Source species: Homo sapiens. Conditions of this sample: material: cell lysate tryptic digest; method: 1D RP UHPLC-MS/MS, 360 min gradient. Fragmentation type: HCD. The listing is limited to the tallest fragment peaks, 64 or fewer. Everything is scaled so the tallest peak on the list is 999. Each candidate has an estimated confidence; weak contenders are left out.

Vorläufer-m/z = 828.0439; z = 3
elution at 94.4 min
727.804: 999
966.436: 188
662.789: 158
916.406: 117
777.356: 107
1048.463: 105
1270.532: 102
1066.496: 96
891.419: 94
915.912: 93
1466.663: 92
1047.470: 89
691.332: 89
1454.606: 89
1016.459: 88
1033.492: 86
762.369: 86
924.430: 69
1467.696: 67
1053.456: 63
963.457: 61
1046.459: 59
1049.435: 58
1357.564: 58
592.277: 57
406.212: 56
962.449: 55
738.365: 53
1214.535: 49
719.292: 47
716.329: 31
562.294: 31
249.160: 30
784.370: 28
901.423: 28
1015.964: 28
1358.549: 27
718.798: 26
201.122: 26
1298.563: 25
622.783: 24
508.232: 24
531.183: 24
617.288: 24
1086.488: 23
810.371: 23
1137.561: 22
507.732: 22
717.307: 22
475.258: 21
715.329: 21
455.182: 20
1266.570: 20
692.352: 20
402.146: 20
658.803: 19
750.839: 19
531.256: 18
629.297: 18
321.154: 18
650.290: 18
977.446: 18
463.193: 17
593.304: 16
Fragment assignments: 727.804 is y13++ | 777.356 is y7 | 1270.532 is y11 | 1454.606 is y13 | 924.430 is y8 | 1053.456 is y9 | 1357.564 is y12 | 592.277 is y5 | 406.212 is y3 | 719.292 is y13-NH3++ | 718.798 is y13-H2O++ | 201.122 is internal-SL | 531.183 is internal-PSGC[Carbamidomethyl]E | 617.288 is b5 | 810.371 is b7-H2O | 402.146 is internal-PSGC[Carbamidomethyl]
Candidate: [Acetyl]-LSLC[Carbamidomethyl]TPNSLPSGC[Carbamidomethyl]EFGQADMQK
Match probability: 0.90
Modifications: acetylation on the N-terminus, carbamidomethylation on C4 and carbamidomethylation on C13 | Monoisotopic mass: 2481.0974 Da | Mass error: +5.0 ppm | Share of listed intensity explained: 43% | Bond coverage: 9 of 21 | Protein match: E3 ubiquitin-protein ligase HUWE1 (HUWE1, Q7Z6Z7) | Protein positions: 952-973 | Taxon: Homo sapiens | Observed mass: 2481.110 Da | Residues the ladder does not order: L1-T5, P6-L9, G12-C13, G16-Q17, A18-D19, M20-K22